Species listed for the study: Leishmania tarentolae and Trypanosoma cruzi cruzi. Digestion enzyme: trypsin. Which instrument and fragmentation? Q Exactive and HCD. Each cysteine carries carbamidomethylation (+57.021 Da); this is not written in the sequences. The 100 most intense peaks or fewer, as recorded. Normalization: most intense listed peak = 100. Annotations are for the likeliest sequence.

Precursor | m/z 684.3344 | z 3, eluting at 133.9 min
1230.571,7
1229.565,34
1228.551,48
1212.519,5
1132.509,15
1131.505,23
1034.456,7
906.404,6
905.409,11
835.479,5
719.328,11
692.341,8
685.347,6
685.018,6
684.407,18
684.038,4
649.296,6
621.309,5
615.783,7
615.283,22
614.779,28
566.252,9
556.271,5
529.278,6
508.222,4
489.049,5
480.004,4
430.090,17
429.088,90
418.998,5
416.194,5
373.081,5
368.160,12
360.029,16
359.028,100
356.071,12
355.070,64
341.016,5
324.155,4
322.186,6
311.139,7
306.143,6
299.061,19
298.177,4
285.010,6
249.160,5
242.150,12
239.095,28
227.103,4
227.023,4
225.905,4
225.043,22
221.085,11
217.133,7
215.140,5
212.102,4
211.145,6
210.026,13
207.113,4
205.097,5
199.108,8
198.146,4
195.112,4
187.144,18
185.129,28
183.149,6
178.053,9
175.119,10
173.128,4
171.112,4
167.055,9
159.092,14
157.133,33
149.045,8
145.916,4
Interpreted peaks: 175.119 is y1+ +R; 322.186 is y2+ +F; 556.271 is y4+ +N[-17.0265]H; 719.328 is y5+ +Y; 905.409 is y6+ +W; 1034.456 is y7+ +E; 1131.505 is y8+ +P; 566.252 is y8++; 1228.551 is y9+ +P; 614.779 is y9++; 185.129 is b2+ +LA; 242.150 is b3+ +G; 529.278 is b6-H2O+; 692.341 is b7-H2O+; 157.133 is a2+; 306.143 is internal TGF; 324.155 is internal PPE; 368.160 is internal GFY; 159.092 is immonium W; 615.283 is y9++ 13C; 615.783 is y9++ 13C2; 906.404 is y6+ 13C; 1132.509 is y8+ 13C; 1229.565 is y9+ 13C; 1230.571 is y9+ 13C2
Proposed peptide: LAGTGFYIPPEWYN[-17.0265]HFR, probability 0.70
Neutral mass: 2049.981 Da